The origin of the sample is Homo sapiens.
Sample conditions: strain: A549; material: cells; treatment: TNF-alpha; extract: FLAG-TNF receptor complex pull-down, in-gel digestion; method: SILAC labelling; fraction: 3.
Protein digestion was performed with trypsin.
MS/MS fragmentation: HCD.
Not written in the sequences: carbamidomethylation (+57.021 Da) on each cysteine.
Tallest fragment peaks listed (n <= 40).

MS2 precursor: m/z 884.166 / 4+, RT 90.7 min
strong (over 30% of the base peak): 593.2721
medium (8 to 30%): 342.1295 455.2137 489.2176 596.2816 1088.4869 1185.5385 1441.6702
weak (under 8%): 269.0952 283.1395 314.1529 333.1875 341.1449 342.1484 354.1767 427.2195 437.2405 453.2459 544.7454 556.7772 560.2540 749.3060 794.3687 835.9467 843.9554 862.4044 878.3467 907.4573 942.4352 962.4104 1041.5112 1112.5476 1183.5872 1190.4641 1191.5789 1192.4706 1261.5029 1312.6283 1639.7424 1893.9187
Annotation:
y_3 +ASR: 333.1875
y_7: 749.3060
y_8 +E: 878.3467
y_10 +PL: 1088.4869
y_10^2+: 544.7454
y_11 +P: 1185.5385
y_11^2+: 593.2721
y_15: 1639.7424
b_9: 942.4352
b_10 +V: 1041.5112
b_11 +A: 1112.5476
b_12 +A: 1183.5872
b_13 +E: 1312.6283
b_14 +E: 1441.6702
b_19: 1893.9187
PNA internal: 283.1395
EPN internal: 341.1449
PDE internal: 342.1295
PNAA internal: 354.1767
EIPP internal: 437.2405
PNAAV internal: 453.2459
PDEI internal: 455.2137
Interpretation: LGLGIDEDEVAAEEPNAAVPDEIPPLEGDEDASR picked at isotope +1
ID confidence: 85%
Other contenders: LGLGIDEDEVAAEEPN[+0.9840]AAVPDEIPPLEGDEDASR 5%
Modifications: none
Species: Homo sapiens
Neutral mass: 3532.635 Da (M+1 peak)